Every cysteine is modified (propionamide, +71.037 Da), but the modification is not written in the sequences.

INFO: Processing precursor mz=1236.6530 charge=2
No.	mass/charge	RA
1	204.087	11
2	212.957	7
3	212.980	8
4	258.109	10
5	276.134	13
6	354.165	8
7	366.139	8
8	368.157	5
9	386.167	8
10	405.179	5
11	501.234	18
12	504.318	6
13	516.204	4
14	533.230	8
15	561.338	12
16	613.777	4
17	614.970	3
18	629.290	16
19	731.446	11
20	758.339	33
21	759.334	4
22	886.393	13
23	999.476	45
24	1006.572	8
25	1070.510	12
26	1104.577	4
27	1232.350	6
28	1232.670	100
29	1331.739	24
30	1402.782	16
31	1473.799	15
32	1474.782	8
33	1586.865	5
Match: (pyro)-QEIFQEQLAAVPEFQGLGPLFK - very likely
PTMs: cyclisation to pyroglutamate on the N-terminus | Chemical formula: C117H174N26O33 | Monoisotopic mass: 2471.2737 Da | Mass error: +7.2 ppm | Matched intensity: 82% | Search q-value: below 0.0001 | Species: Bos taurus | Neutral mass: 2471.291 Da
Matched peaks:
| m/z | ion |
|---|---|
| 504.318 | y4 |
| 561.338 | y5 +G |
| 731.446 | y7 +GL |
| 1006.572 | y9 +FQ |
| 1232.670 | y11 +PE |
| 1331.739 | y12 +V |
| 1402.782 | y13 +A |
| 1473.799 | y14 +A |
| 354.165 | b3 +(pyro)-QEI |
| 501.234 | b4 +F |
| 629.290 | b5 +Q |
| 758.339 | b6 +E |
| 886.393 | b7 +Q |
| 999.476 | b8 +L |
| 1070.510 | b9 +A |
| 258.109 | internal QE |
| 276.134 | internal FQ |
| 368.157 | internal QEQ-H2O |
| 386.167 | internal QEQ |
| 405.179 | internal FQE |

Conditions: The sample comes from Bos taurus. The protease here was trypsin. MS instrument: Q Exactive HF.